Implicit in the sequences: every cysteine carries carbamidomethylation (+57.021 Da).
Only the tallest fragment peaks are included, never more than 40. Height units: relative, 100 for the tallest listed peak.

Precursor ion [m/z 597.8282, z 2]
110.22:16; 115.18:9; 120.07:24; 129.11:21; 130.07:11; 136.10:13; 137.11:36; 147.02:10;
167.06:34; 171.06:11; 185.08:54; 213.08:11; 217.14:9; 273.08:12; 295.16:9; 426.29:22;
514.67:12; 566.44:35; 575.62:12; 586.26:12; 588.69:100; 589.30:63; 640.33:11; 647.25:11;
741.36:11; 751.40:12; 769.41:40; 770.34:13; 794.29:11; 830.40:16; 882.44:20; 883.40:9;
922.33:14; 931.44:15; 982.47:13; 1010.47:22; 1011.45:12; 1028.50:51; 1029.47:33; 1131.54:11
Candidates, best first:
#1 R(+10.01)PTFQELQR(+10.01) (99%)
Modified residues: a heavy SILAC label on R1 and a heavy SILAC label on R9; Molecular formula: C39[13C]12H83N9[15N]8O15; Backbone bonds with an ion: 7 of 8; Source protein: tRNA endonuclease ANKZF1 (ANKZF1, Q9H8Y5); Position in protein: 330-338; Protein's organism: Homo sapiens; Measured neutral mass: 1193.642 Da; Order not shown by the fragments: F4-Q5
Marked peaks:
110.22:16 <unknown>; 115.18:9 <unknown>; 120.07:24 <Imm-F>; 129.11:21 <unknown>; 130.07:11 <unknown>; 136.10:13 <unknown>; 137.11:36 <unknown>; 147.02:10 <unknown>;
167.06:34 <y1-H2O>; 171.06:11 <unknown>; 185.08:54 <y1>; 213.08:11 <unknown>; 217.14:9 <unknown>; 273.08:12 <unknown>; 295.16:9 <y2-H2O>; 426.29:22 <y3>;
514.67:12 <y8^2>; 566.44:35 <unknown>; 575.62:12 <unknown>; 586.26:12 <unknown>; 588.69:100 <parent-H2O^2>; 589.30:63 <unknown>; 640.33:11 <b5>; 647.25:11 <unknown>;
741.36:11 <a6>; 751.40:12 <b6-H2O>; 769.41:40 <b6>; 770.34:13 <b6 13C>; 794.29:11 <unknown>; 830.40:16 <y6>; 882.44:20 <b7>; 883.40:9 <b7 13C>;
922.33:14 <unknown>; 931.44:15 <y7>; 982.47:13 <a8>; 1010.47:22 <b8>; 1011.45:12 <unknown>; 1028.50:51 <y8>; 1029.47:33 <y8 13C>; 1131.54:11 <unknown>

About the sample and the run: The sample material stems from Homo sapiens. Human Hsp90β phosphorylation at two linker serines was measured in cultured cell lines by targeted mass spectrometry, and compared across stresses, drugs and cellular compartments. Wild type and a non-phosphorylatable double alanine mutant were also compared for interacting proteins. These spectra were measured on Orbitrap Fusion. Fragment masses are of low resolution, good to about 0.5 m/z.